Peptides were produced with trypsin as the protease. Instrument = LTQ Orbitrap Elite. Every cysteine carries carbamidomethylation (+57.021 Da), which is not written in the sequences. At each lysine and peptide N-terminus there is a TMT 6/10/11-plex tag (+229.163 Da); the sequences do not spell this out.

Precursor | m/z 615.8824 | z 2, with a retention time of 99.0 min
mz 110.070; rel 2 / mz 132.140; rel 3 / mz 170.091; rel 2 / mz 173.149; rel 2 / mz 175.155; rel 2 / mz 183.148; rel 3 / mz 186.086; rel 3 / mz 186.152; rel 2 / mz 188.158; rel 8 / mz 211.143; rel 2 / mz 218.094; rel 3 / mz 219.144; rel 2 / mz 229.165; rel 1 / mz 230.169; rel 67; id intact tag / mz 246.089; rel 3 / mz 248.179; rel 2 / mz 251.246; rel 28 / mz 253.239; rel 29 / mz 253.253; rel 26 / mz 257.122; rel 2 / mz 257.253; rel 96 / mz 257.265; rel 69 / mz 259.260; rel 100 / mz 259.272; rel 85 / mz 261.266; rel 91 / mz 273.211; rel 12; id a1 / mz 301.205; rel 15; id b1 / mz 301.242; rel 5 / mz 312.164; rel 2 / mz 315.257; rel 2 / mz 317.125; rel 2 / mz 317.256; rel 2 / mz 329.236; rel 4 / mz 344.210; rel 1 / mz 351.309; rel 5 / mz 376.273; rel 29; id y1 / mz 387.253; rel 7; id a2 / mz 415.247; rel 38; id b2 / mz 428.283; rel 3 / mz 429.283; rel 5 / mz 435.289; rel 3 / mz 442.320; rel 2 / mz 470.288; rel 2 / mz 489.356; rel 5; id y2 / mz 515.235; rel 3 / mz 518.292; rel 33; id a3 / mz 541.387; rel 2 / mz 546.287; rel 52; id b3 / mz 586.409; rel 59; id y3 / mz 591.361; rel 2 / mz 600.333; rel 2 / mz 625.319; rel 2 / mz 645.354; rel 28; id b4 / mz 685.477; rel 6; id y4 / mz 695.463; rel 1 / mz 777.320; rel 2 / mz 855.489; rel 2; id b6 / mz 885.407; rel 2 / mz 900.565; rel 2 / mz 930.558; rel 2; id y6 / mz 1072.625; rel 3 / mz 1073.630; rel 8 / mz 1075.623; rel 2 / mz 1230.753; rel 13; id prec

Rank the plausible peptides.
  ANMVPIK 0.99

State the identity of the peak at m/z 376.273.
m/z 376.273 is assigned as y1, that is, the last residue (K), charge 1+.

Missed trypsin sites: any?
None.

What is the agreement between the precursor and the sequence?
The theoretical m/z is 615.8859, which gives an error of -5.6 ppm.

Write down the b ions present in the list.
b1, b2, b3, b4 and b6.